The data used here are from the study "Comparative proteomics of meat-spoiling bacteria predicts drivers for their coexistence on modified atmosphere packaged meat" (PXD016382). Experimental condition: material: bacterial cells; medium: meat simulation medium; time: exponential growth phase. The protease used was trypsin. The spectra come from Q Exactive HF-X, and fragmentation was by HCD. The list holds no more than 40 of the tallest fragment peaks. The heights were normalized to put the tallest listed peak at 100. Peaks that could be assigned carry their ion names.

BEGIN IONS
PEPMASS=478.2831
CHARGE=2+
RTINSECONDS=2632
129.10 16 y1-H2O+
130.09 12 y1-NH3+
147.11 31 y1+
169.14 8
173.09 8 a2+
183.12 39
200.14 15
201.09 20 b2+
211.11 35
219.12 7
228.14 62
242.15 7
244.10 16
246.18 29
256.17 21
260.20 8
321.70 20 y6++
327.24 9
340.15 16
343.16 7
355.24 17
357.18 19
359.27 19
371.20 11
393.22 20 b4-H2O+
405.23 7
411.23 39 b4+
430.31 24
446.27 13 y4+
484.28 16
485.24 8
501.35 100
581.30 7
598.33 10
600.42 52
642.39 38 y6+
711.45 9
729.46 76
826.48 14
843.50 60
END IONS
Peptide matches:
* EAIPVLEGK	99%
Molecular formula: C43H74N10O14; Calculated monoisotopic mass: 954.5386 Da; Precursor error: +13.6 ppm; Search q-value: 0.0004; Source protein: DUF1116 domain-containing protein (RAK27_04675, A0AAW9K2I0); Protein positions: 32-40; Taxon: Carnobacterium maltaromaticum; Precursor neutral mass: 954.552 Da; Residues whose order the peaks leave open: E1-A2, L6-G8
Apparently also in the isolation window: LNEVAALVK/2 at m/z 478.80, with 228.14 b2+ | 246.18 y2+ | 357.18 b3+ | 359.27 y3+ | 430.31 y4+ | 501.35 y5+ | 598.33 b6+ | 600.42 y6+ | 729.46 y7+ | 843.50 y8+